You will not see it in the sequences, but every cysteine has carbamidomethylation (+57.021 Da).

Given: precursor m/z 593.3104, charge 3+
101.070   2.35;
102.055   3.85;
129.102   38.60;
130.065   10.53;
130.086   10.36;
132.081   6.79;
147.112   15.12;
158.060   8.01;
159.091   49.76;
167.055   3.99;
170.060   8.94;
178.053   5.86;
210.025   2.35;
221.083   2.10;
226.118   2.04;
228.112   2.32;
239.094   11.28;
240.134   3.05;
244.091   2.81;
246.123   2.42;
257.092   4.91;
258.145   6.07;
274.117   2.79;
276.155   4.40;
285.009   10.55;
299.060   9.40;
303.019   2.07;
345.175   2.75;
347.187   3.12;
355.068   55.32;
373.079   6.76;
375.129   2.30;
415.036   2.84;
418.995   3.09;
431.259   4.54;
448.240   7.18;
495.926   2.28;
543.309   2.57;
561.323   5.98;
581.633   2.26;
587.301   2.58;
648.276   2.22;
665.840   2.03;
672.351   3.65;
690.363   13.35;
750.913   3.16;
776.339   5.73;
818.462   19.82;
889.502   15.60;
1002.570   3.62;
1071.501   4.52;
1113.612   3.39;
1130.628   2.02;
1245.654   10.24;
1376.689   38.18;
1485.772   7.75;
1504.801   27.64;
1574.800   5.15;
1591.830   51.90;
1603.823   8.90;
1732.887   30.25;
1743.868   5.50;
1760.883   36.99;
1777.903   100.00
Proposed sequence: WSKMDQLAKELTAEK, probability 0.99
Elemental formula: C78H128N20O25S
Mass error: +0.8 ppm
Cleavages seen: 14 of 14
Order taken from the database: none
Peak annotations:
101.070   2.35 <imm(Q)>;
102.055   3.85 <imm(E)>;
129.102   38.60 <y1-H2O>;
130.065   10.53 <none>;
130.086   10.36 <y1-NH3>;
132.081   6.79 <none>;
147.112   15.12 <y1>;
158.060   8.01 <none>;
159.091   49.76 <imm(W)>;
167.055   3.99 <none>;
170.060   8.94 <none>;
178.053   5.86 <none>;
210.025   2.35 <none>;
221.083   2.10 <none>;
226.118   2.04 <none>;
228.112   2.32 <none>;
239.094   11.28 <none>;
240.134   3.05 <none>;
244.091   2.81 <DQ internal>;
246.123   2.42 <a2>;
257.092   4.91 <none>;
258.145   6.07 <y2-H2O>;
274.117   2.79 <b2>;
276.155   4.40 <y2>;
285.009   10.55 <none>;
299.060   9.40 <none>;
303.019   2.07 <none>;
345.175   2.75 <none>;
347.187   3.12 <y3>;
355.068   55.32 <none>;
373.079   6.76 <none>;
375.129   2.30 <MDQ internal>;
415.036   2.84 <none>;
418.995   3.09 <none>;
431.259   4.54 <none>;
448.240   7.18 <y4>;
495.926   2.28 <none>;
543.309   2.57 <y5-H2O>;
561.323   5.98 <y5>;
581.633   2.26 <none>;
587.301   2.58 <prec-H2O(3+)>;
648.276   2.22 <b5>;
665.840   2.03 <b11(2+)>;
672.351   3.65 <y6-H2O>;
690.363   13.35 <y6>;
750.913   3.16 <none>;
776.339   5.73 <b6>;
818.462   19.82 <y7>;
889.502   15.60 <y8>;
1002.570   3.62 <y9>;
1071.501   4.52 <none>;
1113.612   3.39 <y10-NH3>;
1130.628   2.02 <y10>;
1245.654   10.24 <y11>;
1376.689   38.18 <y12>;
1485.772   7.75 <none>;
1504.801   27.64 <y13>;
1574.800   5.15 <y14-NH3>;
1591.830   51.90 <y14>;
1603.823   8.90 <none>;
1732.887   30.25 <none>;
1743.868   5.50 <none>;
1760.883   36.99 <none>;
1777.903   100.00 <prec>

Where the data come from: Source species: Homo sapiens. There was no protease digestion in this experiment. Instrument for these spectra: Q Exactive.